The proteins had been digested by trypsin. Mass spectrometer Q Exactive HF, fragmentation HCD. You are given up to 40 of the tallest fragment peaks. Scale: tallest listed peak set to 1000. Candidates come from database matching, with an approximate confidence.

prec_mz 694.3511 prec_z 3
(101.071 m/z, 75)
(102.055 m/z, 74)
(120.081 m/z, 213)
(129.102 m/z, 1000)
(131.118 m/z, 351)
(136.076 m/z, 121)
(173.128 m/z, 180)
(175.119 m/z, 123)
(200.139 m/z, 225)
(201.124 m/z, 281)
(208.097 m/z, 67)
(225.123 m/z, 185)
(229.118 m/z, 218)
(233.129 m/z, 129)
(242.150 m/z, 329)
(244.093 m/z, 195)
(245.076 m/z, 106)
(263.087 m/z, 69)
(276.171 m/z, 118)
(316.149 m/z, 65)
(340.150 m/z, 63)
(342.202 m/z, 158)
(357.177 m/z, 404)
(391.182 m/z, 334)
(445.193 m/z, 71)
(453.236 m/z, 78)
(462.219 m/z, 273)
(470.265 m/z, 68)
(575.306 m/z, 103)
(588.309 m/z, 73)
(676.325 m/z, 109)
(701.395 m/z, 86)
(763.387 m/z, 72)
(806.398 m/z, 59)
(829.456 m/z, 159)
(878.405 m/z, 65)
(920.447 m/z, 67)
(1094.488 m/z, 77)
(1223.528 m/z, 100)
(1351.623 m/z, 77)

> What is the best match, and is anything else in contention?
IQDILFKESEDSTLAKDE [near certain, 99%]

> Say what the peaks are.
101.071 = imm(Q), 102.055 = imm(E), 120.081 = imm(F), 200.139 = AK internal, 201.124 = DI-28 internal, 225.123 = b(2)-17, 229.118 = DI internal, 242.150 = b(2), 244.093 = QD internal, 245.076 = y(2)-18, 263.087 = y(2), 276.171 = FK internal, 340.150 = b(3)-17, 342.202 = DIL internal, 357.177 = b(3), 391.182 = y(3), 445.193 = y(4)-17, 453.236 = b(4)-17, 462.219 = y(4), 470.265 = b(4), 575.306 = y(5), 763.387 = y(7), 806.398 = y(14)^2, 878.405 = y(8), 920.447 = y(16)^2, 1094.488 = y(10), 1223.528 = y(11), 1351.623 = y(12)

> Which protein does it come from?
SD16942p (BEAF-32-RA, D0IQ89), residues 289 to 306; the same sequence is also encoded elsewhere (other genes: 1).

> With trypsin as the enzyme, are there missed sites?
2, on the C-terminal side of K7 and K16.

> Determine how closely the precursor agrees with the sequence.
That is an error of +4.9 ppm, since the calculated m/z is 694.3477.